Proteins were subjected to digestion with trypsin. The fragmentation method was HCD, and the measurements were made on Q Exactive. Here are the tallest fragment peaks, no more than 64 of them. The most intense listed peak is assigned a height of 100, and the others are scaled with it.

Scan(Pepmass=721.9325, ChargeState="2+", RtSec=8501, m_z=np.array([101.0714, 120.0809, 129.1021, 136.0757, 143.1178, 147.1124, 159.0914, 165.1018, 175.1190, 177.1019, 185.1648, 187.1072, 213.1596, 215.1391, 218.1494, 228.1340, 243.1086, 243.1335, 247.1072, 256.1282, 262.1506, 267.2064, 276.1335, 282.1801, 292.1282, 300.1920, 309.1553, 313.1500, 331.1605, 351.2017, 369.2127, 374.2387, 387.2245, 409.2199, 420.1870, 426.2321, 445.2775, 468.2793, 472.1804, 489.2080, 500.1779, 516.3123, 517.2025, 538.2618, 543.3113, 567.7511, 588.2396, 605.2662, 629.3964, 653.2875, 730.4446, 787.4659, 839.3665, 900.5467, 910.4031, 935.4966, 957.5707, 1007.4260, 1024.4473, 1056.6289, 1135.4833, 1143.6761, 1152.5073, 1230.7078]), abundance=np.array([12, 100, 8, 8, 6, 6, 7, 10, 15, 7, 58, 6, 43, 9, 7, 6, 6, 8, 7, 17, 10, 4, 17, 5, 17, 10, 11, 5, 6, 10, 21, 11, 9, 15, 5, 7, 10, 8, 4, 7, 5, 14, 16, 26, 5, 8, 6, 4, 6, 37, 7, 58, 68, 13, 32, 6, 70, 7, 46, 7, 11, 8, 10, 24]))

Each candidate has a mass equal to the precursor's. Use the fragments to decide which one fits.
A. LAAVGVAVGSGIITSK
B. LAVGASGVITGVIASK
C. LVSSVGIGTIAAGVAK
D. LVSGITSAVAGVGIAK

Candidate C: LVSSVGIGTIAAGVAK.

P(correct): 99%
Fragment ions:
129.1021,y1-H2O
147.1124,y1
185.1648,a2
213.1596,b2
218.1494,y2
228.1340,int(GIG)
282.1801,b3-H2O
300.1920,b3
331.1605,int(SSVG)
369.2127,b4-H2O
374.2387,y4
387.2245,b4
445.2775,y5
468.2793,b5-H2O
516.3123,y6
543.3113,b6
629.3964,y7
730.4446,y8
787.4659,y9
900.5467,y10
957.5707,y11
1143.6761,y13
1230.7078,y14